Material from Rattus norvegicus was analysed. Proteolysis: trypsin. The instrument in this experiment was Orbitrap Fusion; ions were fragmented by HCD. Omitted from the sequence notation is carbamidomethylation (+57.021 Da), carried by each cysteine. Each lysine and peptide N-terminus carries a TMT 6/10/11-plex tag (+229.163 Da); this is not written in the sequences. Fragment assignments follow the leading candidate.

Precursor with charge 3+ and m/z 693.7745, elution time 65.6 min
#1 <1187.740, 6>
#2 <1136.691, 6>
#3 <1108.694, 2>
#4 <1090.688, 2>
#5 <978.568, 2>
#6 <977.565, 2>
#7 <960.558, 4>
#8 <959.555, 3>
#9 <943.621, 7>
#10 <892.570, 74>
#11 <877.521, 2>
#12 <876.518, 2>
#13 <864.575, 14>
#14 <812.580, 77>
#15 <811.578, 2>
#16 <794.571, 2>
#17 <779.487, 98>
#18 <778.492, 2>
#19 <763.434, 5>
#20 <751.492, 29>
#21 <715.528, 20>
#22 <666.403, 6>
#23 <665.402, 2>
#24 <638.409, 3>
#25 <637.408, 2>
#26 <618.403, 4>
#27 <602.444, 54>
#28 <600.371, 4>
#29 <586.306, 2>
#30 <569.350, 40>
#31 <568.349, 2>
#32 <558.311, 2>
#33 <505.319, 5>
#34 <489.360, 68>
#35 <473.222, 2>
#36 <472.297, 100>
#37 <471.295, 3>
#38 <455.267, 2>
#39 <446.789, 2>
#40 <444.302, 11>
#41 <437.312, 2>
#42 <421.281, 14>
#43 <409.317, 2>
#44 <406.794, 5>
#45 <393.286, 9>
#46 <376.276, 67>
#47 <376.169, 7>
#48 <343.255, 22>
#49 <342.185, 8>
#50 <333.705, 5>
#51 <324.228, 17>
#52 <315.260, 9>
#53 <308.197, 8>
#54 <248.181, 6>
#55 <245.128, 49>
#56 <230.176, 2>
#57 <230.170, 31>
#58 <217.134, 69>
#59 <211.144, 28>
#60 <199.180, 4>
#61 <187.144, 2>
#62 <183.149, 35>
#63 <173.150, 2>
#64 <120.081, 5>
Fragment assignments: 376.276: y1+; 489.360: y2+; 602.444: y3+; 715.528: y4+; 812.580: y5+; 406.794: y5++; 943.621: y6+; 1090.688: y7+; 1187.740: y8+; 343.255: b1+; 472.297: b2+; 569.350: b3+; 666.403: b4+; 779.487: b5+; 892.570: b6+; 1136.691: b8+; 315.260: a1+; 444.302: a2+; 638.409: a4+; 751.492: a5+; 864.575: a6+; 1108.694: a8+; 183.149: internal-PL-CO; 211.144: internal-PL; 217.134: internal-PF-CO; 245.128: internal-PF; 308.197: internal-PPL; 324.228: internal-PLI; 342.185: internal-MPL; 376.169: internal-PFM; 421.281: internal-PPLI; 437.312: internal-PLLI; 455.267: internal-MPLL; 471.295: internal-LIPF; 473.222: internal-PFMP; 568.349: internal-PLIPF; 586.306: internal-PFMPL; 665.402: internal-PPLIPF; 120.081: immonium F; 230.170: tag ion
Ranking:
#1 LEPPLIPFMPLLIK (0.99)
Mods: only the fixed ones
Molecular formula: C97[13C]8H173N17[15N]2O21S
Theoretical neutral mass: 2078.2983 Da
Backbone bonds with an ion: 13 of 13
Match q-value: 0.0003
Protein match: Rap guanine nucleotide exchange factor 4 (Rapgef4, Q9Z1C7)
Residues: 341-354
Protein's organism: Rattus norvegicus
Order not shown by the fragments: none